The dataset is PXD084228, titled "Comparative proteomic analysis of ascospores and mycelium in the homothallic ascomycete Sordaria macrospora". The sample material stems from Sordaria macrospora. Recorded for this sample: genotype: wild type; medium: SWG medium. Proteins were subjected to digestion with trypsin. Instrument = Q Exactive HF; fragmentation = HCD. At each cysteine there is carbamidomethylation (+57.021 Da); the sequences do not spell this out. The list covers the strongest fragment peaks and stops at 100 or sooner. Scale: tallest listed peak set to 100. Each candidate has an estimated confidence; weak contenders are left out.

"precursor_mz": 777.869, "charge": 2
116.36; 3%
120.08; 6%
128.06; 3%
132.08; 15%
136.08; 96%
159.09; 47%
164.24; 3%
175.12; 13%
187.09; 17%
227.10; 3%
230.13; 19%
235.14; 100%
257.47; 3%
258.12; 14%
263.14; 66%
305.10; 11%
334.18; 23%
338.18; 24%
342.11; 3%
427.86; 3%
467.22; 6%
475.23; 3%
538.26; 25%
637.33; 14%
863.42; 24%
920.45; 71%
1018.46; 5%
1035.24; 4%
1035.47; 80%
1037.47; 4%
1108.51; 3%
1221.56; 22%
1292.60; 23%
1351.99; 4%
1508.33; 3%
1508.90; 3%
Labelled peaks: y1 = 175.12, y2 = 338.18, y3 = 467.22, y4 = 538.26, y5 = 637.33, y7 = 863.42, y8 = 920.45, y9 = 1035.47, y10 = 1221.56, y11 = 1292.60, b2 = 263.14, b3 = 334.18, y9-NH3 = 1018.46, a2 = 235.14, internal PE = 227.10, internal AW-CO = 230.13, internal AW = 258.12, imm. Y = 136.08, imm. W = 159.09
Rank 1: YVAWN[Deamidated]GPEVAEYR (confidence 0.99)
Elemental formula: C72H99N17O22
Calculated monoisotopic mass: 1553.7151 Da
Bonds covered: 10 of 12
Source protein: Uncharacterized protein (SMACR_05462, A0A8S8ZMA1)
Protein's organism: Sordaria macrospora
Stretches of unproven order: Y1-V2, P7-E8